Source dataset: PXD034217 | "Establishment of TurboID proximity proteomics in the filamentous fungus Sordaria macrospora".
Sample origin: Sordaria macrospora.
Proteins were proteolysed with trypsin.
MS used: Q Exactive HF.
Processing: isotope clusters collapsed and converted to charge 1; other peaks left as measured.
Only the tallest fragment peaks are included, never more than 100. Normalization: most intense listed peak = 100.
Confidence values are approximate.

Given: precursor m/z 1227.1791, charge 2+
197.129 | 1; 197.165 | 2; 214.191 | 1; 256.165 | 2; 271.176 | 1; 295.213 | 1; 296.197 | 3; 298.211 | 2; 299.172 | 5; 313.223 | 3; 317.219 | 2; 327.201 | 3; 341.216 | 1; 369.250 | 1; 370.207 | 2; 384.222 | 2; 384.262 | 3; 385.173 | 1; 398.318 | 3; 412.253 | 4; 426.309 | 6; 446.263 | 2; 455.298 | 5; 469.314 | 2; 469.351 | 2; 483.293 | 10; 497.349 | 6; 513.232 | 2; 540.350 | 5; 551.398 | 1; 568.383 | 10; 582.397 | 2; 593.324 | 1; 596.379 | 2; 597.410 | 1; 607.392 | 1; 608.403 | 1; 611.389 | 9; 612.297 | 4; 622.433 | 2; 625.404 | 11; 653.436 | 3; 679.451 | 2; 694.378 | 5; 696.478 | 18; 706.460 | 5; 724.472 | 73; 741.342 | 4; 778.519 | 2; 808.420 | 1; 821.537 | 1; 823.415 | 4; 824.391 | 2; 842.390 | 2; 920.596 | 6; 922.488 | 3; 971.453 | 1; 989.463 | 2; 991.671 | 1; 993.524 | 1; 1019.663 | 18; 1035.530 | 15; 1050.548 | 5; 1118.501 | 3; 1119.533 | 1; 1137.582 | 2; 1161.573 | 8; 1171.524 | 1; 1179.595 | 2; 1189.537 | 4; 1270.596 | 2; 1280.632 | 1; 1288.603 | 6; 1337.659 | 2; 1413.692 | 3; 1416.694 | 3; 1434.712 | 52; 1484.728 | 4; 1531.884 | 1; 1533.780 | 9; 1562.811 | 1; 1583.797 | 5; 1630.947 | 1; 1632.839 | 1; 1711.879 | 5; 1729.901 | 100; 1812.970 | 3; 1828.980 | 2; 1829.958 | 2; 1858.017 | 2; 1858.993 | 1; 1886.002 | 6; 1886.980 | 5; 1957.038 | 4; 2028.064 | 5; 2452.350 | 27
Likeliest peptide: KLAIAAGVPVVPGTEGAVETFEAVK
Confidence: very strong
Modifications: none | Precursor mass error: -5.7 ppm | Cleavages seen: 20 of 24 | Protein match: Pyruvate carboxylase (SMACR_05967, A0A8S8ZUM7) | Location: 144-168 | Protein's organism: Sordaria macrospora | Precursor neutral mass: 2452.344 Da
Ion assignments:
ion	m/z
internal VP	197.129
a2	214.191
internal AIA	256.165
b3-H2O	295.213
b3-NH3	296.197
internal LAI	298.211
internal AAGV	299.172
b3	313.223
y3	317.219
internal AIAA	327.201
internal LAIA	369.250
internal PGTE	385.173
b4	426.309
y4	446.263
a5	469.351
b5	497.349
internal PGTEGA	513.232
b6	568.383
y5	593.324
a7	597.410
b7-H2O	607.392
b7	625.404
y6	694.378
a8	696.478
b8-H2O	706.460
b8	724.472
y16-NH3 2+	808.420
y7	823.415
b10	920.596
y8	922.488
a11	991.671
y9	993.524
b11	1019.663
y10	1050.548
y11-H2O	1161.573
y11	1179.595
y12	1280.632
y13	1337.659
y14-H2O	1416.694
y14	1434.712
b17	1531.884
y15	1533.780
b18	1630.947
y16	1632.839
y17-H2O	1711.879
y17	1729.901
y18	1828.980
y19	1886.002
y20	1957.038
y21	2028.064